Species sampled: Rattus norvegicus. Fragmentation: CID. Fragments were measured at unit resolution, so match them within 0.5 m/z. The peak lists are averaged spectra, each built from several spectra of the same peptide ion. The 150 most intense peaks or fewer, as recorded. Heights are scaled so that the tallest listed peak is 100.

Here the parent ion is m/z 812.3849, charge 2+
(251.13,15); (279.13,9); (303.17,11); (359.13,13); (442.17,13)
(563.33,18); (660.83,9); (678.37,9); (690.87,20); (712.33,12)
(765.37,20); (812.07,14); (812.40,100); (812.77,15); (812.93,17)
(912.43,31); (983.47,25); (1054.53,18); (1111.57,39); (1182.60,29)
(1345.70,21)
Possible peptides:
- MFYAGAAFSDFLQR | high
Modified residues: none; Molecular formula: C76H106N18O20S; Calculated mass: 1622.7551 Da; Bonds covered: 10 of 13; Source protein: Diacylglycerol kinase iota (Dgki, F1MAB7); Residues: 557-570; Species: Rattus norvegicus
Labelled peaks:
a2: 251.13
b2: 279.13
y2: 303.17
b3: 442.17
y4: 563.33
y5: 678.37
b7: 712.33
y6: 765.37
y7: 912.43
y8: 983.47
y9: 1054.53
y10: 1111.57
y11: 1182.60
y12: 1345.70